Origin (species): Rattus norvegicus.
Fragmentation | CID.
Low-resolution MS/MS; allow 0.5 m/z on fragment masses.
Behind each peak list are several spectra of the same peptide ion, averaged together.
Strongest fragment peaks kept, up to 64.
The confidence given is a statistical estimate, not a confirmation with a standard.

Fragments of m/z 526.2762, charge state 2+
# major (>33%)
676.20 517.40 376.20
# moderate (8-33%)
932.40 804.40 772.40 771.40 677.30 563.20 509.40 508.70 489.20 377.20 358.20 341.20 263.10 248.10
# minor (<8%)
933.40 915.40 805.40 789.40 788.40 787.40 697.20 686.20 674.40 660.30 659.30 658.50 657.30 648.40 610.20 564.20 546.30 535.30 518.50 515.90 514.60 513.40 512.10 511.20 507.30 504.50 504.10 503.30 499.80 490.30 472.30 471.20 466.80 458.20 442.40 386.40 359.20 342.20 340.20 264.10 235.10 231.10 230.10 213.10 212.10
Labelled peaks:
ion	m/z
y_2-H2O	230.10
b_2	235.10
y_2	248.10
y_3-H2O	358.20
y_3	376.20
y_3 13C	377.20
y_4-H2O	471.20
y_4	489.20
y_4 13C	490.30
precursor-H2O(2+)	517.40
a_5	535.30
b_5	563.20
b_5 13C	564.20
b_6-NH3	659.30
b_6-NH3 13C	660.30
b_6	676.20
b_6 13C	677.30
b_7-NH3	787.40
b_7-NH3 13C	788.40
b_7	804.40
b_7 13C	805.40
Best candidate: SM(+15.99)TLNLQTK (95%)
Chemical formula: C43H78N12O16S; Calculated mass: 1050.5379 Da